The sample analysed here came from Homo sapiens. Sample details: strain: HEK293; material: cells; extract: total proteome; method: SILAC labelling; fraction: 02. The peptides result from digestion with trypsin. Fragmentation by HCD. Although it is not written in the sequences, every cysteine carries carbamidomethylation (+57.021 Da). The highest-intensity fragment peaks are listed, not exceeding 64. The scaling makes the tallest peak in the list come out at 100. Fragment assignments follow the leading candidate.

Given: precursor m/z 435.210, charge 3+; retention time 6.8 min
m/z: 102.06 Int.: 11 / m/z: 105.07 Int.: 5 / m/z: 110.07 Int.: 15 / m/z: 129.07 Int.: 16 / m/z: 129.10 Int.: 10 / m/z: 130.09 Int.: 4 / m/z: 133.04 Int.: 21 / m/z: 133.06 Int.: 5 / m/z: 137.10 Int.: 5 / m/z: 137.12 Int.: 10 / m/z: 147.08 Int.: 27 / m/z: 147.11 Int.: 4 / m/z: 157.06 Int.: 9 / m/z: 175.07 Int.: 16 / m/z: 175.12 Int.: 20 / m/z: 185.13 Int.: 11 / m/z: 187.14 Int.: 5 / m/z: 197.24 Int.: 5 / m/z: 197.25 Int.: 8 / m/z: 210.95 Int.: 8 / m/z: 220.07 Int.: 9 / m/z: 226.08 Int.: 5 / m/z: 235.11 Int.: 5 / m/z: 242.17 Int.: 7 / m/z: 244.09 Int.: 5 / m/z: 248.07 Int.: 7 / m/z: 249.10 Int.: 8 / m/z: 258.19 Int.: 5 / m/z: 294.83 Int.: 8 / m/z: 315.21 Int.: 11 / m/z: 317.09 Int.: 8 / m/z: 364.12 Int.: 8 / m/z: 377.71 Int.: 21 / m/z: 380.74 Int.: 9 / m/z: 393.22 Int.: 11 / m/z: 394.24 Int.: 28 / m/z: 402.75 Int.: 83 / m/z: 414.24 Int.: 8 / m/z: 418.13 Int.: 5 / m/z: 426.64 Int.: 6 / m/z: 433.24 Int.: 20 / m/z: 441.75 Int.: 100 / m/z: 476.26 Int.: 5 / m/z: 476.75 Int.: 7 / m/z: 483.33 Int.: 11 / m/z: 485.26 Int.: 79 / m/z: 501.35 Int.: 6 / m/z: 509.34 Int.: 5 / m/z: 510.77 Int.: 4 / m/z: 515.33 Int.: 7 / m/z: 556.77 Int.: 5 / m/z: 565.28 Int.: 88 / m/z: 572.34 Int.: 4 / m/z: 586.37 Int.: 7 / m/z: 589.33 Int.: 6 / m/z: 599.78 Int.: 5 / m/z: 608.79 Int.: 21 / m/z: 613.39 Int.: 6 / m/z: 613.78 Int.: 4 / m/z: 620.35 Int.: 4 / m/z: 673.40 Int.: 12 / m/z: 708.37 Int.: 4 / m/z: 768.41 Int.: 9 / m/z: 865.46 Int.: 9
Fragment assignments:
mz,ion
175.12,y1 +R
414.24,y4 +PAA
393.22,y8++
441.75,y9++ +P
485.26,y10++ +S
565.28,y11++ +C
608.79,y12++ +S
175.07,b2 +SS
768.41,y8-NH3
865.46,y9-NH3
433.24,y9-NH3++
476.26,y10-H2O++
476.75,y10-NH3++
556.77,y11-NH3++
599.78,y12-H2O++
157.06,b2-H2O
317.09,b3-H2O
147.08,a2
220.07,int(SC-CO)
248.07,int(SC)
133.04,C(cam) immonium
Top hit: SSCSPGGRTPAAR (0.99)
Formula: C50H86N20O19S; Theoretical neutral mass: 1302.6099 Da; Intensity explained: 54%; Cleavages seen: 7 of 12; Protein match: Monofunctional C1-tetrahydrofolate synthase, mitochondrial (MTHFD1L, Q6UB35); Location: 59-71; Taxon: Homo sapiens; Precursor neutral mass: 1302.608 Da; Order not fixed by the main ion series: G6-T9, P10-A12